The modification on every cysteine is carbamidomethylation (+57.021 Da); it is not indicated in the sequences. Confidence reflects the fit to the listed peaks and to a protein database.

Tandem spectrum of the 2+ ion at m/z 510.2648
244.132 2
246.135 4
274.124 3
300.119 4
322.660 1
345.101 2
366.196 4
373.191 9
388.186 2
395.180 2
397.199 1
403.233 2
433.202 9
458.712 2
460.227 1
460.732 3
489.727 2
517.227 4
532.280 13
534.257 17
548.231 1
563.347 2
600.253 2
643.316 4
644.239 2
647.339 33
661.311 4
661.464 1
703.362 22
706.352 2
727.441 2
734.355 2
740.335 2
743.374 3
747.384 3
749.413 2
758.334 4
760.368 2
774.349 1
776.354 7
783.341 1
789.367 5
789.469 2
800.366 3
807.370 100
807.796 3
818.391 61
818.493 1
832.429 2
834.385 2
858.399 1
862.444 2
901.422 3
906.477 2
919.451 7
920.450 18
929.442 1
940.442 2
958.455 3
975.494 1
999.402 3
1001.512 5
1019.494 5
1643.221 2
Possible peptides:
1. VICITGDNK (0.99)
Modified residues: only the fixed ones | Elemental formula: C42H74N12O15S | Precursor error: +3.2 ppm | Bonds covered: 5 of 8 | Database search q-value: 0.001 | Observed mass: 1018.515 Da | Order taken from the database: G6-K9
Assignments: 244.132 y2-NH3+ | 274.124 internal-IC | 373.191 b3+ | 395.180 y7-H2O++ | 433.202 y4+ | 460.732 y8++ | 517.227 y5-NH3+ | 534.257 y5+ | 647.339 y6+ | 789.367 y7-H2O+ | 807.370 y7+ | 920.450 y8+

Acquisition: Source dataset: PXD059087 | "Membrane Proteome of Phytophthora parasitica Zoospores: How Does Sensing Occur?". organism=Phytophthora nicotianae. Sample conditions: material: zoospore flagella membrane fraction; time: zoospore stage; medium: V8 liquid medium, then 2% water agar for 7 days, zoospores released in water; extract: membrane-enriched (Mem-PER), SDS-PAGE gel band in-gel tryptic digest. Proteins were cut into peptides with trypsin. Analysis was carried out on timsTOF Pro.